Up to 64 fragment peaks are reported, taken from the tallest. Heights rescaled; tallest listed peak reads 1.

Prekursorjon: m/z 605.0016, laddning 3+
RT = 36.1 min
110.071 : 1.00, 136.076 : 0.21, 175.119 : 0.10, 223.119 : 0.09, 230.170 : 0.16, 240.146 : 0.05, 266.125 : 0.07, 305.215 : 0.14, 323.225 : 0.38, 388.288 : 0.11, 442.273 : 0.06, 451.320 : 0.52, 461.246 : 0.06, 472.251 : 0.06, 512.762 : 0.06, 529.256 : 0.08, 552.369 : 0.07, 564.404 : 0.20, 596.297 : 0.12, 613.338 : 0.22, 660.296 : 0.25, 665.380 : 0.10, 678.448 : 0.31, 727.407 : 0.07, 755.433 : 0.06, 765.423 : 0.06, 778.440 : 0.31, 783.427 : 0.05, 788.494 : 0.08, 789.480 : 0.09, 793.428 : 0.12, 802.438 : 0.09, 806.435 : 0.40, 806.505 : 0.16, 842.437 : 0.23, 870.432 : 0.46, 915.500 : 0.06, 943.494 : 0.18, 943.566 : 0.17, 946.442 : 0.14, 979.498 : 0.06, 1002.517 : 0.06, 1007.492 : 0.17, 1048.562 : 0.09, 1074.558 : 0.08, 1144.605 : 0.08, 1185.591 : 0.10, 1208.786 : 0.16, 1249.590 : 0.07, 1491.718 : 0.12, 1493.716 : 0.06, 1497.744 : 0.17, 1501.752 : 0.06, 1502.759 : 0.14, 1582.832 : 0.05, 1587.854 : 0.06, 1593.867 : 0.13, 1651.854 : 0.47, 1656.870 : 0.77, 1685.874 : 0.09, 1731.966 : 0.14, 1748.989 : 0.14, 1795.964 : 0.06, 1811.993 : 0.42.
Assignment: M[Oxidation]RPQMPIHQNLK[TMTpro]
Match probability: 0.98
PTMs: oxidation on M1 and a TMTpro tag on K12; Elemental formula: C72[13C]7H134N22[15N]2O20S2; Monoisotopic mass: 1811.9823 Da; Intensity explained: 45%; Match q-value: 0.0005; Order taken from the database: M1-R2, P3-Q4, P6-I7
Peak identities: 110.071 is imm. H | 240.146 is b2-CH4SO+ | 305.215 is cleaved tag | 451.320 is y1+ | 529.256 is b4+ | 564.404 is y2+ | 596.297 is b5-CH4SO+ | 660.296 is b5+ | 678.448 is y3+ | 755.433 is y10++ | 788.494 is y4-H2O+ | 789.480 is y4-NH3+ | 806.435 is b7-CH4SO+ | 806.505 is y4+ | 842.437 is a7+ | 870.432 is b7+ | 943.494 is b8-CH4SO+ | 943.566 is y5+ | 979.498 is a8+ | 1007.492 is b8+ | 1185.591 is b10-CH4SO+ | 1249.590 is b10+

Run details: The sample was taken from Rattus norvegicus. Conditions of this sample: material: hippocampus; time: young adult (8 weeks old at start); tmt mix: ethanol gavage and water gavage rats; fraction: 1. Digestion: trypsin. Analysis was carried out on Q Exactive HF.